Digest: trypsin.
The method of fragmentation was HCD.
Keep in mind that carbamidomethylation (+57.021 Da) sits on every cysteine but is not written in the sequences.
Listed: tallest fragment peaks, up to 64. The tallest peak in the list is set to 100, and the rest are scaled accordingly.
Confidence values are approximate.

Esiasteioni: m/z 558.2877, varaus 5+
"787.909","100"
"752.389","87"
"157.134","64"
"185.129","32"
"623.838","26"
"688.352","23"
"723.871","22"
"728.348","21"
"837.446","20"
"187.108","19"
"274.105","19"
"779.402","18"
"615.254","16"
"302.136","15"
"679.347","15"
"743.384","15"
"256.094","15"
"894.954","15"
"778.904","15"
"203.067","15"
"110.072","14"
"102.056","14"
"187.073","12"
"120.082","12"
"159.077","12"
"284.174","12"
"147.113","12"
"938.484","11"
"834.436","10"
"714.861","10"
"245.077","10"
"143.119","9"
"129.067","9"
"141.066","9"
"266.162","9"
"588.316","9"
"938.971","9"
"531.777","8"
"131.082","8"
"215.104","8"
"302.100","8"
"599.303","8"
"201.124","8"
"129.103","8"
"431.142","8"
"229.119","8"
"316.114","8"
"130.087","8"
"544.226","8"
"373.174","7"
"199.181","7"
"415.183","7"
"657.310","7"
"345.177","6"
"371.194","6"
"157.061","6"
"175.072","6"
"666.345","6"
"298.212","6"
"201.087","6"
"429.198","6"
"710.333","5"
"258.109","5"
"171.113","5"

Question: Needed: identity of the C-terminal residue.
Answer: K (lysine).

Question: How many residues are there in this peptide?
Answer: It contains 26 residues.

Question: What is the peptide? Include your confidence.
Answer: ALIN[Deamidated]ADELASDVAGAEALLDRHQEHK, probability 0.99

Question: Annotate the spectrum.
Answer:
m/z 787.91: y14++
m/z 752.39: y13++
m/z 157.13: a2
m/z 185.13: b2
m/z 623.84: y10++
m/z 688.35: y11++
m/z 723.87: y12++
m/z 728.35: b7
m/z 837.45: y15++
m/z 187.11: internal DV-CO
m/z 274.11: internal ASD
m/z 779.40: y14-NH3++
m/z 302.14: internal SDV
m/z 679.35: y11-H2O++
m/z 743.38: y13-H2O++
m/z 256.09: internal ASD-H2O
m/z 894.95: y16++
m/z 778.90: y14-H2O++
m/z 203.07: internal SD
m/z 110.07: H immonium
m/z 102.06: E immonium
m/z 187.07: internal N[Deamidated]A
m/z 159.08: internal AS
m/z 284.17: y2
m/z 147.11: y1
m/z 938.48: y17++
m/z 834.44: y6
m/z 714.86: y12-H2O++
m/z 245.08: internal DE
m/z 143.12: internal VA-CO
m/z 129.07: internal AG
m/z 141.07: internal AS-H2O
m/z 266.16: y2-H2O
m/z 588.32: y9++
m/z 531.78: y8++
m/z 131.08: internal AS-CO
m/z 215.10: internal DV
m/z 302.10: internal N[Deamidated]AD
m/z 599.30: b6
m/z 201.12: internal IN[Deamidated]-CO
m/z 129.10: y1-H2O
m/z 431.14: internal N[Deamidated]ADE
m/z 229.12: internal IN[Deamidated]
m/z 316.11: internal ADE
m/z 130.09: y1-NH3
m/z 373.17: internal ASDV
m/z 415.18: internal IN[Deamidated]AD
m/z 175.07: internal SD-CO
m/z 298.21: b3
m/z 201.09: internal AE
m/z 429.20: internal ADEL
m/z 710.33: b7-H2O
m/z 258.11: internal QE
m/z 171.11: internal VA

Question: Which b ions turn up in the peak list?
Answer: b2, b3, b6 and b7.

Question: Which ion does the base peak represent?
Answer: The ion y14++ accounts for m/z 787.909: the last 14 residues (AGAEALLDRHQEHK), charge 2+.

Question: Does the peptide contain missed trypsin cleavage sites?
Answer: The peptide has 1, after R21.

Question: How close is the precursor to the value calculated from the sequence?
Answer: The calculated m/z is 558.2840, so the error is +6.7 ppm.